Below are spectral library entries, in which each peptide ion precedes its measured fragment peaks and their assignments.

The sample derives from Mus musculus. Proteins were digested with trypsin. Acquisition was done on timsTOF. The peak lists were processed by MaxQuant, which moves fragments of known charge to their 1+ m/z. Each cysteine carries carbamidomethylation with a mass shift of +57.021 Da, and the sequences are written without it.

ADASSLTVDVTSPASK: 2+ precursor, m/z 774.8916
110.072 / 176
112.051 / 153
120.081 / 109
129.103 / 244 = y1-H2O
130.086 / 80 = y1-NH3
136.062 / 97
136.076 / 104
141.066 / 104
141.102 / 71 = internal PA-CO
143.118 / 83
147.113 / 151 = y1
152.057 / 118
159.076 / 198 = a2
169.097 / 160 = internal PA
173.128 / 88 = internal SL-CO
175.120 / 82
181.060 / 61
186.124 / 319
187.071 / 371 = b2
198.088 / 132
201.124 / 135 = internal SL
209.140 / 89
213.087 / 71
214.119 / 184
215.139 / 85 = internal LT
228.098 / 99
230.114 / 66 = a3
234.145 / 149 = y2
240.134 / 108
256.130 / 85 = internal SPA
258.109 / 238 = b3
270.144 / 73
274.103 / 78 = internal DAS
300.119 / 97
316.148 / 75 = internal TVD
327.131 / 150 = b4-H2O
327.203 / 61
342.128 / 296
345.141 / 86 = b4
369.180 / 86
384.225 / 64 = y4-H2O
396.149 / 57
402.235 / 865 = y4
413.162 / 75
414.161 / 117 = b5-H2O
440.211 / 66
456.210 / 62
489.267 / 336 = y5
509.235 / 65
527.247 / 103 = b6-H2O
590.316 / 320 = y6
628.293 / 57 = b7-H2O
640.369 / 101
689.383 / 212 = y7
804.410 / 712 = y8
879.492 / 138
903.478 / 537 = y9
1004.527 / 999 = y10
1094.514 / 81
1117.618 / 402 = y11
1204.644 / 247 = y12
1223.563 / 71
1291.676 / 126 = y13
1336.646 / 87
Certainty: 99%

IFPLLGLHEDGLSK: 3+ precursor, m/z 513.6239
110.072 / 202 = Imm-H
120.081 / 999 = Imm-F
127.087 / 71
129.102 / 508 = y1-H2O
130.065 / 53
130.086 / 139 = y1-NH3
136.076 / 321
141.066 / 57
143.118 / 201
147.113 / 206 = y1
155.081 / 102
157.134 / 53
159.076 / 300
159.091 / 104
165.054 / 56
171.113 / 100
173.128 / 115
175.119 / 128
182.081 / 68
183.149 / 458
185.165 / 192
187.071 / 165
187.144 / 54
197.128 / 45
199.071 / 46
199.180 / 130
200.139 / 47
201.123 / 172
211.144 / 315
213.160 / 78
227.175 / 50
228.135 / 69
229.118 / 51
233.165 / 408 = a2
234.144 / 86 = y2
242.186 / 126
254.149 / 53
261.159 / 83 = b2
268.166 / 67
270.181 / 55
324.227 / 54 = internal PLL
347.228 / 85 = y3
381.250 / 48 = internal PLLG
404.251 / 65 = y4
407.175 / 60
442.277 / 62
460.314 / 95
573.400 / 125
641.287 / 69
648.316 / 74 = y6
685.402 / 57
686.491 / 88
756.474 / 132
783.532 / 291
785.360 / 130
785.373 / 141 = y7
840.555 / 159
912.437 / 117
955.484 / 249 = y9
1026.516 / 258
1068.568 / 335 = y10
1181.652 / 107 = y11
1278.705 / 248 = y12
1326.507 / 83
Certainty: 99%

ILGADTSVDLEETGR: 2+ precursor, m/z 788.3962
110.072 / 80
112.051 / 74
120.081 / 176
129.066 / 45 = internal GA
129.103 / 193
130.050 / 68
130.065 / 28
130.086 / 30
131.118 / 28
133.086 / 31
136.062 / 39
136.076 / 135
143.118 / 66 = internal LG-CO
147.077 / 84
147.113 / 66
152.057 / 130
159.092 / 61
171.076 / 27 = internal TS-H2O
171.113 / 75 = internal LG
173.129 / 28
175.119 / 55 = y1
183.113 / 38
189.088 / 27 = internal TS
197.129 / 47
199.181 / 756 = a2
200.140 / 39
201.124 / 80 = internal DL-CO
215.139 / 38
217.083 / 52 = internal DT
217.119 / 31
223.108 / 34
227.176 / 312 = b2
228.135 / 32
229.119 / 30 = internal DL
232.140 / 60 = y2
242.150 / 107 = internal LGA
244.094 / 63 = internal GAD
260.197 / 30
284.198 / 255 = b3
294.144 / 36
327.131 / 29
327.239 / 51 = a4
333.188 / 96 = y3
345.141 / 57 = internal GADT
355.235 / 27 = b4
357.178 / 98 = internal LGAD
440.215 / 45
458.225 / 26
462.232 / 119 = y4
470.265 / 40 = b5
529.262 / 26
591.276 / 150 = y5
666.308 / 26 = y13-H2O++
704.359 / 264 = y6
819.386 / 441 = y7
918.457 / 260 = y8
1005.488 / 407 = y9
1106.536 / 350 = y10
1118.553 / 60
1221.562 / 412 = y11
1292.595 / 110 = y12
1331.612 / 58 = y13-H2O
1349.623 / 999 = y13
1462.703 / 37 = y14
Certainty: 99%